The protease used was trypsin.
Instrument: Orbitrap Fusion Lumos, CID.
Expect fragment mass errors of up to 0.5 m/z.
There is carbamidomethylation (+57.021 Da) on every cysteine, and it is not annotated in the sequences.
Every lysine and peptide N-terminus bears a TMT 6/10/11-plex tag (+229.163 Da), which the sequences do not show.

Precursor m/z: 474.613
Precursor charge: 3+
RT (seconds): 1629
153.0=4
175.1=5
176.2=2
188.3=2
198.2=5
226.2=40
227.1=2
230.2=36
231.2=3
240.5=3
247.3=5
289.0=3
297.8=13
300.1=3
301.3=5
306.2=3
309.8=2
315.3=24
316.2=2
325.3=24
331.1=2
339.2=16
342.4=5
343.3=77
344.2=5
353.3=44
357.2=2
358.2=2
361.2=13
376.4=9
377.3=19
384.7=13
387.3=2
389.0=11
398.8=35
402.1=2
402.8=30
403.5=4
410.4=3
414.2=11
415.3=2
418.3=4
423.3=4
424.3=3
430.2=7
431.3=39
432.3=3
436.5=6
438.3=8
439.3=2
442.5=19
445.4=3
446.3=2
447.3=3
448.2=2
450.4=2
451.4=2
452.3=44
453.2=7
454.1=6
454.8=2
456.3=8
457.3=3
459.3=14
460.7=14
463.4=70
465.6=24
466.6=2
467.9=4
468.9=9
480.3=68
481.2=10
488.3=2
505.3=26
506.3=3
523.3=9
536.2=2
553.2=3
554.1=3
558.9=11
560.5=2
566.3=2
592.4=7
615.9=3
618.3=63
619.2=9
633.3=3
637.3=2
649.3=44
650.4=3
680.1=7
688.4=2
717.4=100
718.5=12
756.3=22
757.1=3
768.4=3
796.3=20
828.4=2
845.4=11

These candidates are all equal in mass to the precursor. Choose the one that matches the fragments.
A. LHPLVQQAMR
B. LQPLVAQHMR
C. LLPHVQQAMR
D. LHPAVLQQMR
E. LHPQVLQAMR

Which one? E, LHPQVLQAMR. Matched b and y ions: 14 for A, 4 for B, 11 for C, 10 for D and 18 for E.

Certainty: 0.99
Peak labels: y1+ (175.1) | y2+ (306.2) | a1+ (315.3) | b1+ (343.3) | b4++ (353.3) | y3+ (377.3) | b5++ (402.8) | a2+ (452.3) | b6++ (459.3) | precursor-H2O+++ (468.9) | b2+ (480.3) | b2+ isotope (481.2) | y4+ (505.3) | y4+ isotope (506.3) | b7++ (523.3) | b8++ (558.9) | y5+ (618.3) | y5+ isotope (619.2) | y6+ (717.4) | y6+ isotope (718.5) | y7+ (845.4)